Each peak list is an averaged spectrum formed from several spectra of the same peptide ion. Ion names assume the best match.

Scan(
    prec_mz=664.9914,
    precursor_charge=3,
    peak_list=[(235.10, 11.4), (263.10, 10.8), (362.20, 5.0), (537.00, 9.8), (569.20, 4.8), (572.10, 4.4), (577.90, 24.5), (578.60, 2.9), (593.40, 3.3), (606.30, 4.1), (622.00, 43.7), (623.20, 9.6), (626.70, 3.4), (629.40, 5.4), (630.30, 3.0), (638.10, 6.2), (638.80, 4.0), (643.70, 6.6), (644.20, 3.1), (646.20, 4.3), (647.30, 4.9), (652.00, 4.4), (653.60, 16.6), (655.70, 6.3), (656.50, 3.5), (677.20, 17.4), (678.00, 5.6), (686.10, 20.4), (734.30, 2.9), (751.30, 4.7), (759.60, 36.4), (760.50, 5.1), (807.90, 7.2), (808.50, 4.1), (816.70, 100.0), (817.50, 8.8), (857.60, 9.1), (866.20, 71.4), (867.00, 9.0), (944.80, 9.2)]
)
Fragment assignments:
  537.00 y10^2
  593.40 y11^2
  622.00 y12^2
  686.10 y13^2
  759.60 y14^2
  816.70 y15^2
  866.20 y16^2
  577.90 y16^3
  263.10 b2
  362.20 b3
  751.30 b6
  808.50 b7
  606.30 b5-NH3
  734.30 b6-NH3
  235.10 a2
Candidates, best first:
- DFVNFQGLGM[Oxidation]GVAEISHR: probable, 90%
PTMs: oxidation on M10 | Calculated mass: 1991.9523 Da | Protein match: Putative phosphoserine aminotransferase (SPAC1F12.07, Q10349) | Taxon: Schizosaccharomyces pombe | Residues whose order the peaks leave open: D1-F2, G9-R18

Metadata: Organism(s): Schizosaccharomyces pombe. Fragment ions were generated by CID. Fragment masses are of low resolution, good to about 0.5 m/z.